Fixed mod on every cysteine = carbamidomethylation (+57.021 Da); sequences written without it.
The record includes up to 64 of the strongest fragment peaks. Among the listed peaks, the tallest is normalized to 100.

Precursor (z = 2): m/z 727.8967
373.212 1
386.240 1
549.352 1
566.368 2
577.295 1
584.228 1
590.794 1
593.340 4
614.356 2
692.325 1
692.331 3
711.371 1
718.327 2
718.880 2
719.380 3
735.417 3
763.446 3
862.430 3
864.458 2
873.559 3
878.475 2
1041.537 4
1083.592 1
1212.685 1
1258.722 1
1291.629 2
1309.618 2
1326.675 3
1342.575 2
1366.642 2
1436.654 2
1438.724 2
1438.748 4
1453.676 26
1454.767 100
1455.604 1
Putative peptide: KGDIYDAVGFNKK
Probability correct: 90%
Could also be: none
Molecular formula: C66H103N17O20; Matched intensity: 66%; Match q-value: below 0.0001; Source protein: Outer membrane protein assembly factor BamA (bamA, A0A3M7TE86); Neutral mass: 1453.779 Da
Fragment ions: 1454.767 is prec | 593.340 is y5 | 1041.537 is y9 | 719.380 is prec-NH3²⁺ | 1326.675 is y12 | 763.446 is y7 | 862.430 is b8 | 718.880 is prec-H2O²⁺ | 878.475 is y8 | 1291.629 is b12-NH3 | 692.325 is b6 | 577.295 is b5

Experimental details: This one is from Chryseobacterium nematophagum. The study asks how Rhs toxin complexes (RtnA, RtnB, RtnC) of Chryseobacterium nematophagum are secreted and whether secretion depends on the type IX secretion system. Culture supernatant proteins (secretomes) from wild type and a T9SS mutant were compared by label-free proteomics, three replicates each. Sample details: material: culture supernatant (secreted proteins); time: overnight culture; extract: TCA precipitation. Digestion enzyme: trypsin. Data were collected on timsTOF HT.